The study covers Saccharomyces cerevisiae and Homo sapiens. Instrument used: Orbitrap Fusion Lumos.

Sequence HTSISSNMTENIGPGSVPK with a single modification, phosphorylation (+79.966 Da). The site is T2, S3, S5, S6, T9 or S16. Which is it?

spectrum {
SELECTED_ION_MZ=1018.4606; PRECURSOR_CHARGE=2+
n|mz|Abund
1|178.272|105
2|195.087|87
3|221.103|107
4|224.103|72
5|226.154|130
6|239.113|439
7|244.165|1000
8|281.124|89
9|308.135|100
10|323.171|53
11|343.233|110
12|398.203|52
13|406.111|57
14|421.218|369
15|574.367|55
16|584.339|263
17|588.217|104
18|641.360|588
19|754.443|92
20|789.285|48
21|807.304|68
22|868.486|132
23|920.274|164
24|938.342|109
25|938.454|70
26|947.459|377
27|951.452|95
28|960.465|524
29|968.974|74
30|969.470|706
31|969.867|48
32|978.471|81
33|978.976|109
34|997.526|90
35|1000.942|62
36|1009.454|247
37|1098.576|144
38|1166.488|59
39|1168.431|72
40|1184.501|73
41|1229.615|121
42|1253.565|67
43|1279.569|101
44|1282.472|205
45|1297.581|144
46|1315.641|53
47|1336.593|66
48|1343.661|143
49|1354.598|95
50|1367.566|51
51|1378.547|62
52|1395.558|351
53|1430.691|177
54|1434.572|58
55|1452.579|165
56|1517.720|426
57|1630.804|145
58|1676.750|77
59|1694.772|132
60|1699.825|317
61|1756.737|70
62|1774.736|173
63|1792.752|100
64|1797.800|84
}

The modification is placed on S3, which gives HTS[Phospho]ISSNMTENIGPGSVPK. With the modification on S3 there is a fit to b2 at 239.113 and y17 at 1797.800; with it on T2 there is not. S3 fits b3 at 406.111, y15 at 1517.720 and y16 at 1630.804; the alternative, S5, fails to. S3, not S6, is consistent with y14 at 1430.691, y15 at 1517.720 and y16 at 1630.804.

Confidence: confident
What each peak is: 221.103 [b2-H2O] | 226.154 [y2-H2O] | 239.113 [b2] | 244.165 [y2] | 308.135 [b3-H3PO4] | 343.233 [y3] | 406.111 [b3] | 421.218 [b4-H3PO4] | 584.339 [y6] | 588.217 [b5-H2O] | 641.360 [y7] | 754.443 [y8] | 789.285 [b7-H2O] | 807.304 [b7] | 868.486 [y9] | 938.342 [b8] | 969.470 [p-H3PO4^2] | 997.526 [y10] | 1009.454 [p-H2O^2] | 1098.576 [y11] | 1168.431 [b10] | 1184.501 [b11-H3PO4] | 1229.615 [y12] | 1282.472 [b11] | 1297.581 [b12-H3PO4] | 1343.661 [y13] | 1354.598 [b13-H3PO4] | 1367.566 [a12] | 1395.558 [b12] | 1430.691 [y14] | 1434.572 [b13-H2O] | 1452.579 [b13] | 1517.720 [y15] | 1630.804 [y16] | 1694.772 [b17-H3PO4] | 1699.825 [y17-H3PO4] | 1774.736 [b17-H2O] | 1792.752 [b17] | 1797.800 [y17]